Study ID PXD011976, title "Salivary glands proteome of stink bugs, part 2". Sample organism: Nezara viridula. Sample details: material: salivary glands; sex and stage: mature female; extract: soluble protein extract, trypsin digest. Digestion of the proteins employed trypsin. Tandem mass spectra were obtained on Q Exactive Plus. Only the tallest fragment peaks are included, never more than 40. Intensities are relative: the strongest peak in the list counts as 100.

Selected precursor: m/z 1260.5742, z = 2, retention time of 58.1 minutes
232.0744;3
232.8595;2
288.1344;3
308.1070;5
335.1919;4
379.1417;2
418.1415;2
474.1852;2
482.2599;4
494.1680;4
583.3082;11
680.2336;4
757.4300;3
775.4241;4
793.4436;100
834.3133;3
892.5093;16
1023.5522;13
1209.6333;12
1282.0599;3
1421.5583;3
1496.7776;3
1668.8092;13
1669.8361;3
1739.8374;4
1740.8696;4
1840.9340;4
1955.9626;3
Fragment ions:
335.1919,y3 +STK
482.2599,y4 +F
583.3082,y5 +T
793.4436,y7 +PL
892.5093,y8 +V
1023.5522,y9 +M
1209.6333,y10 +W
1496.7776,y13 +SSL
1668.8092,y15 +GD
1840.9340,y17 +TA
1955.9626,y18 +D
308.1070,b2 +FC(cam)
379.1417,b3 +A
494.1680,b4 +D
680.2336,b6 +AD
775.4241,y7-H2O
834.3133,b8-H2O
232.0744,int C(cam)A
418.1415,int C(cam)ADA
Proposed peptide: FC(cam)ADADTAGDSSLWMVPLTFSTK
Reliability: very strong
Mass error: -0.4 ppm
Explained intensity: 88%
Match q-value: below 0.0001
From protein: Aminopeptidase (NEZAVI_LOCUS7688, A0A9P0MPH8)
Neutral mass: 2519.134 Da